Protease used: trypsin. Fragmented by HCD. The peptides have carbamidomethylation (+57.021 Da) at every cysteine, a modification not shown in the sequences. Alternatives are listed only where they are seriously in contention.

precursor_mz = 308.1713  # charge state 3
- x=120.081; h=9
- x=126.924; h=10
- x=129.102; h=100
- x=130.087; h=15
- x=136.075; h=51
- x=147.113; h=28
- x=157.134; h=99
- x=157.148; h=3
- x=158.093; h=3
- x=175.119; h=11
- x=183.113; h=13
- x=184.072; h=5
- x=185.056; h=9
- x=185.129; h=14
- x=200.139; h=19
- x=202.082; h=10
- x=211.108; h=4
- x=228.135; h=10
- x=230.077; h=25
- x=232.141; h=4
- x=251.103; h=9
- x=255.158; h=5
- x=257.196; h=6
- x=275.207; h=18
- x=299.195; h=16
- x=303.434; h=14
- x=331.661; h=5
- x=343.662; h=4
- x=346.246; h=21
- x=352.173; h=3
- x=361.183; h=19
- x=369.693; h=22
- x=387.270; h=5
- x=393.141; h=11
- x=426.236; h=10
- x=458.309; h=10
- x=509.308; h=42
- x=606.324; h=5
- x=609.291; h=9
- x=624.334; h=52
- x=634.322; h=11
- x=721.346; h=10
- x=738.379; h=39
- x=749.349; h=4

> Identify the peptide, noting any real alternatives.
ALNDYAKK, probability 0.99

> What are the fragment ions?
147.113 (y1+) | 275.207 (y2+) | 346.246 (y3+) | 509.308 (y4+) | 255.158 (y4++) | 624.334 (y5+) | 738.379 (y6+) | 369.693 (y6++) | 426.236 (y7++) | 185.129 (b2+) | 129.102 (y1-H2O+) | 130.087 (y1-NH3+) | 257.196 (y2-H2O+) | 606.324 (y5-H2O+) | 721.346 (y6-NH3+) | 361.183 (y6-NH3++) | 157.134 (a2+) | 200.139 (internal AK) | 202.082 (internal ND-CO) | 228.135 (internal LN) | 230.077 (internal ND) | 393.141 (internal NDY) | 136.075 (Imm-Y)

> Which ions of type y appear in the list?
y1, y2, y3, y4, y5, y6 and y7.